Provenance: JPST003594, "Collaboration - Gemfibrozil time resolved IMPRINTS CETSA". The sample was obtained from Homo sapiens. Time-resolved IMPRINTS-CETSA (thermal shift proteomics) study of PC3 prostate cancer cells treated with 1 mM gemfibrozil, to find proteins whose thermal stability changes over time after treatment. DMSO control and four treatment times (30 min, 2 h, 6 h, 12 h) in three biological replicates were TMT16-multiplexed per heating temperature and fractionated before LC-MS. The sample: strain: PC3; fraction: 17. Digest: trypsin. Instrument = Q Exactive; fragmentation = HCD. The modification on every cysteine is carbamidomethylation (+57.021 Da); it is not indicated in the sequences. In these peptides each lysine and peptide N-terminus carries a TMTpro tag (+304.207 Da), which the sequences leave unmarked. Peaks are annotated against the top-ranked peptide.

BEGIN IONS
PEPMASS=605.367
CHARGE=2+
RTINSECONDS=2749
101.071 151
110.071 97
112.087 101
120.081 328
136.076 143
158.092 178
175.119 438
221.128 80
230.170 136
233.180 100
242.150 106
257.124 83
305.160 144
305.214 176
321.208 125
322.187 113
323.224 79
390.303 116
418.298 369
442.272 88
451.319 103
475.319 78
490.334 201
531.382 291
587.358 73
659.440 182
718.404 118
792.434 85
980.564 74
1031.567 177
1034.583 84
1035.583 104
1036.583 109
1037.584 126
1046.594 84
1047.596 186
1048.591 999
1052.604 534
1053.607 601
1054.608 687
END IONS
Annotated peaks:
ion	m/z
imm(Q)	101.071
imm(R-NH3)	112.087
imm(F)	120.081
y1-NH3	158.092
y1	175.119
y2-NH3	305.160
whole tag	305.214
y2	322.187
a1	390.303
b1	418.298
b2	531.382
b3	659.440
y6	792.434
Proposed peptide: LIQQTFR
Estimated probability: 98%
Other contenders: none
Modifications: only the fixed ones
Theoretical neutral mass: 1208.7202 Da
Intensity explained: 33%
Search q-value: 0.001
Source protein: Focal adhesion kinase 1 (PTK2, Q05397)
Position in protein: 223-229
Protein's organism: Homo sapiens
Precursor neutral mass: 1208.719 Da